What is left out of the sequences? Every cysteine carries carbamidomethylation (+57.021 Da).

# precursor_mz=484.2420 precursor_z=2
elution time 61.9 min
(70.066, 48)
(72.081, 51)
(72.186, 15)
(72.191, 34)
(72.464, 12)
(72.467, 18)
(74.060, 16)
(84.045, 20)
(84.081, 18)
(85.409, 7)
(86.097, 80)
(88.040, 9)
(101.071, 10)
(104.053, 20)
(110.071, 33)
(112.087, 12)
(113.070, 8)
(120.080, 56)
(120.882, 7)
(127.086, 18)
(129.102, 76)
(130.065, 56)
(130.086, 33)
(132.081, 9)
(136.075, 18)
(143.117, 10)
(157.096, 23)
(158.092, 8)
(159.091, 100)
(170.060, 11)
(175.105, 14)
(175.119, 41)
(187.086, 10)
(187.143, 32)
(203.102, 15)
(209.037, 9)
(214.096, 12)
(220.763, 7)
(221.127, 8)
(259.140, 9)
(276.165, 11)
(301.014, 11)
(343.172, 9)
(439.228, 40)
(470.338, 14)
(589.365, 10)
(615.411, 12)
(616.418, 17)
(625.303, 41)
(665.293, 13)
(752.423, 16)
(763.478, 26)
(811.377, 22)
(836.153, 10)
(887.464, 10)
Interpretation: GVWWYTR, 0.99
Mods: none
Molecular formula: C48H62N12O10
Theoretical neutral mass: 966.4712 Da
Mass error: -1.8 ppm
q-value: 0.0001
Protein: SnoaL-like domain-containing protein (NITMOv2_1450, A0A0K2GBB4)
Residues: 258-264
Species: Nitrospira moscoviensis
Observed mass: 966.469 Da
Annotation: 72.081 Imm-V, 74.060 Imm-T, 112.087 Imm-R-NH3, 129.102 a2, 136.075 Imm-Y, 157.096 b2, 158.092 y1-NH3, 159.091 Imm-W, 175.119 y1, 259.140 y2-NH3, 276.165 y2, 343.172 b3, 439.228 y3, 625.303 y4, 811.377 y5

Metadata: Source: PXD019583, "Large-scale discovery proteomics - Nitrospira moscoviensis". Species sampled: Nitrospira moscoviensis. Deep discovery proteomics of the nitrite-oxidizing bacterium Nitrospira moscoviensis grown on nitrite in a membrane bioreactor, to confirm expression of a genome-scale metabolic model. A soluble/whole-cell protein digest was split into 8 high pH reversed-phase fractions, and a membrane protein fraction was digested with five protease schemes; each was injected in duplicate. Experimental condition: run type: fraction series; strain: M-1; genome: NZ_CP011801.1; material: cells; medium: NOB mineral salts medium with nitrite; setting: membrane bioreactor, steady state; extract: soluble protein fraction, high pH reversed-phase fractionated; fraction: high pH fraction 7. Protease used: trypsin. Note that the instrument was Q Exactive.